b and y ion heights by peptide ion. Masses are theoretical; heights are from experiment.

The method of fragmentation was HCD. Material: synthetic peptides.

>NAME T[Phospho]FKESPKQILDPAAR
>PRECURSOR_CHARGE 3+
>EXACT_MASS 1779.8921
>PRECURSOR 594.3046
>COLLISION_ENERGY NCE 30
# MZ, I, assignment
175.119, 400, y1
207.627, 200, y4++
414.246, 10000, y4
506.301, 300, y9++
529.273, 3101, y5
554.827, 900, y10++
598.343, 900, y11++
642.357, 4399, y6
662.865, 1600, y12++
726.912, 1600, y13++
755.441, 3101, y7
800.446, 3201, y14++
883.500, 1000, y8

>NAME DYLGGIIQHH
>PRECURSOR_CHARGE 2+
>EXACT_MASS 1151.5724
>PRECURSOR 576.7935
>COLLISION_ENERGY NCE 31
# MZ, I, assignment
156.077, 1600, y1
279.098, 9502, b2
293.136, 2300, y2
324.185, 100, y5++
352.696, 600, y6++
381.206, 1899, y7++
392.182, 1000, b3
421.194, 1300, y3
437.748, 3601, y8++
449.203, 400, b4
506.225, 800, b5
519.280, 300, y9++
534.278, 2800, y4
619.309, 400, b6
647.362, 700, y5
704.384, 2300, y6
761.405, 10000, y7
874.489, 2900, y8

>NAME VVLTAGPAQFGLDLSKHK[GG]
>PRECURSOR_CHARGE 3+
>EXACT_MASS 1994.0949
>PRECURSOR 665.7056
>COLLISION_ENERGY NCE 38
# MZ, I, assignment
199.144, 8501, b2
261.156, 3201, y1
312.228, 900, b3
398.215, 10000, y2
413.276, 300, b4
506.283, 300, y8++
526.310, 2400, y3
579.817, 600, y9++
613.342, 3201, y4
679.365, 400, y11++
726.426, 2700, y5
727.891, 1801, y12++
756.402, 1801, y13++
791.920, 700, y14++
841.453, 3601, y6
842.444, 1600, y15++
898.986, 300, y16++
954.537, 1200, y7
1011.558, 6299, y8
1158.627, 4900, y9
1286.685, 700, y10
1357.722, 1000, y11
1454.775, 700, y12
1511.797, 300, y13

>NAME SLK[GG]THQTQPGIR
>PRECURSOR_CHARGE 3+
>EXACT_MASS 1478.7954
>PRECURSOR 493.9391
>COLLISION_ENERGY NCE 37
# MZ, I, assignment
175.119, 1700, y1
201.123, 900, b2
221.642, 800, y4++
288.203, 200, y2
345.224, 1000, y3
442.277, 10000, y4
468.754, 1899, y8++
519.278, 600, y9++
519.770, 400, b8++
570.336, 1400, y5
640.347, 1801, y10++
671.383, 4199, y6
681.368, 300, b5
696.889, 200, y11++
799.442, 3799, y7
809.426, 200, b6
936.501, 1801, y8
1037.549, 1000, y9

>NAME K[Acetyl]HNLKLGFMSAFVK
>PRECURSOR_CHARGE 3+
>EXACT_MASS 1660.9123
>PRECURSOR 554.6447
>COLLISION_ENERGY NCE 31
# MZ, I, assignment
147.113, 7002, y1
246.181, 2000, y2
308.172, 9600, b2
388.742, 4299, b6++
417.253, 1801, b7++
422.215, 4800, b3
535.299, 6802, b4
551.319, 4299, y5
635.342, 3501, b11++
663.394, 3301, b5
677.881, 1700, y12++
682.359, 6699, y6
708.876, 3501, b12++
746.411, 4500, y13++
886.449, 10000, y8
999.533, 5200, y9

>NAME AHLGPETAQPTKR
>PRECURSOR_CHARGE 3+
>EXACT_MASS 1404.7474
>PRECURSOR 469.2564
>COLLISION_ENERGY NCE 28
# MZ, I, assignment
175.119, 600, y1
209.103, 4700, b2
251.161, 1899, y4++
303.156, 200, b6++
303.214, 100, y2
315.190, 100, y5++
322.187, 1899, b3
350.709, 300, y6++
353.680, 700, b7++
379.209, 600, b4
389.198, 500, b8++
401.233, 600, y7++
404.262, 400, y3
453.227, 100, b9++
501.314, 10000, y4
514.280, 2200, y9++
542.791, 4900, y10++
599.333, 5400, y11++
605.304, 1400, b6
629.373, 1801, y5
700.410, 900, y6
706.352, 1400, b7
777.389, 1300, b8
801.458, 600, y7
905.448, 400, b9
930.500, 200, y8

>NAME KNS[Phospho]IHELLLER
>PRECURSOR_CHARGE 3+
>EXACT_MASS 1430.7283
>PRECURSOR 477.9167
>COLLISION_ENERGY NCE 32
# MZ, I, assignment
175.119, 3999, y1
209.126, 100, y3++
265.668, 300, y4++
304.162, 1899, y2
330.647, 2600, b5++
395.168, 2300, b6++
410.144, 100, b3
417.246, 6802, y3
451.710, 700, b7++
455.261, 4199, y7++
511.803, 600, y8++
530.330, 10000, y4
643.414, 8999, y5
652.324, 300, y10++
660.286, 800, b5
772.456, 7900, y6
789.329, 500, b6
909.515, 2800, y7

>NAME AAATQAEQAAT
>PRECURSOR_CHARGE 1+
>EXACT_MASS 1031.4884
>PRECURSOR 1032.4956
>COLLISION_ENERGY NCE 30
# MZ, I, assignment
143.081, 1899, b2
214.119, 3401, b3
315.166, 3301, b4
443.225, 9399, b5
514.262, 8301, b6
643.305, 6802, b7
771.363, 5898, b8
842.400, 10000, b9
913.437, 2700, b10

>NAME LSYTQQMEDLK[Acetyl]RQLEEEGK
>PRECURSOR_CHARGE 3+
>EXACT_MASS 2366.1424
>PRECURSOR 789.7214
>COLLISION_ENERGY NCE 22
# MZ, I, assignment
147.113, 200, y1
201.123, 3501, b2
204.134, 700, y2
333.177, 200, y3
364.187, 700, b3
462.219, 200, y4
465.234, 1500, b4
494.757, 500, y8++
579.809, 500, y9++
591.262, 600, y5
593.293, 700, b5
636.351, 800, y10++
693.865, 1200, y11++
704.346, 500, y6
721.352, 500, b6
758.386, 2600, y12++
768.380, 300, b12++
823.906, 4800, y13++
832.405, 700, y7
887.936, 6001, y14++
888.951, 1100, b14++
951.965, 6602, y15++
953.472, 500, b15++
1002.489, 10000, y16++
1084.020, 9102, y17++
1127.536, 5098, y18++

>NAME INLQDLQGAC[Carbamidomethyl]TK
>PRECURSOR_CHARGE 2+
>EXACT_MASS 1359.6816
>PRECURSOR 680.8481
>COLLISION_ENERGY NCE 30
# MZ, I, assignment
147.113, 800, y1
228.134, 10000, b2
248.160, 1000, y2
341.218, 2600, b3
408.191, 2700, y3
469.277, 400, b4
479.228, 900, y4
510.743, 300, y9++
536.250, 5698, y5
567.285, 1500, y10++
584.304, 800, b5
664.308, 3601, y6
697.388, 200, b6
777.392, 3701, y7
892.419, 8501, y8
1020.478, 5400, y9
1133.562, 4500, y10
1247.605, 1100, y11

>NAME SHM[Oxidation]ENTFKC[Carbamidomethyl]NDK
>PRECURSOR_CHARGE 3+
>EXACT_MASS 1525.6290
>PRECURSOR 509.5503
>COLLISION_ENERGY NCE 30
# MZ, I, assignment
147.113, 3879, y1
225.098, 10000, b2
262.140, 597, y2
332.658, 448, y5++
358.637, 448, b6++
372.134, 298, b3
376.183, 298, y3
406.192, 1045, y6++
456.716, 448, y7++
501.176, 597, b4
513.737, 746, y8++
536.213, 4329, y4
578.259, 1493, y9++
615.219, 1642, b5
651.776, 8062, y10++
664.308, 4924, y5
690.769, 2090, b11++
716.267, 1642, b6
811.377, 2537, y6
912.424, 597, y7
1026.467, 298, y8

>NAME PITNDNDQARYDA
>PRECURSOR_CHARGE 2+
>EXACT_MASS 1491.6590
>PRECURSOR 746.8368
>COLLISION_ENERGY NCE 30
# MZ, I, assignment
205.082, 500, y2
211.144, 4900, b2
312.192, 2200, b3
368.145, 400, y3
426.235, 600, b4
524.246, 1200, y4
541.262, 1100, b5
563.268, 800, b10++
595.283, 1000, y5
641.768, 800, y11++
702.313, 1801, b12++
723.342, 2700, y6
770.332, 900, b7
838.369, 800, y7
952.412, 2400, y8
1067.439, 2000, y9
1181.482, 2500, y10
1282.529, 10000, y11
1395.614, 800, y12

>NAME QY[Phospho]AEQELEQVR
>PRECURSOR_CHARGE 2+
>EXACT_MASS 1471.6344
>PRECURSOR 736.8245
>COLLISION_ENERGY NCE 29
# MZ, I, assignment
175.119, 3899, y1
274.187, 2300, y2
372.096, 3799, b2
402.246, 4900, y3
443.133, 1300, b3
531.289, 8301, y4
572.175, 2900, b4
644.373, 8999, y5
773.415, 9502, y6
829.276, 500, b6
901.474, 9902, y7
1030.516, 5400, y8
1101.553, 10000, y9
1298.530, 400, b10
1344.583, 2100, y10

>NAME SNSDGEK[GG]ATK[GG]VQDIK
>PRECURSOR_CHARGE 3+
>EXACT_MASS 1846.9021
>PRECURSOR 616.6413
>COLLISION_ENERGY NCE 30
# MZ, I, assignment
147.113, 3000, y1
202.082, 7402, b2
260.197, 7100, y2
289.114, 1000, b3
375.224, 1700, y3
404.141, 400, b4
422.748, 600, y6++
473.272, 1700, y7++
503.282, 2600, y4
508.790, 600, y8++
590.205, 300, b6
602.351, 4500, y5
623.787, 100, b10++
629.859, 2400, y9++
673.321, 300, b11++
694.381, 1000, y10++
722.891, 4099, y11++
737.350, 200, b12++
780.405, 3401, y12++
794.864, 400, b13++
823.921, 10000, y13++
832.343, 300, b7
844.489, 2100, y6
880.942, 500, y14++
903.380, 500, b8
945.536, 2500, y7
1004.428, 200, b9
1016.573, 2300, y8
1258.711, 200, y9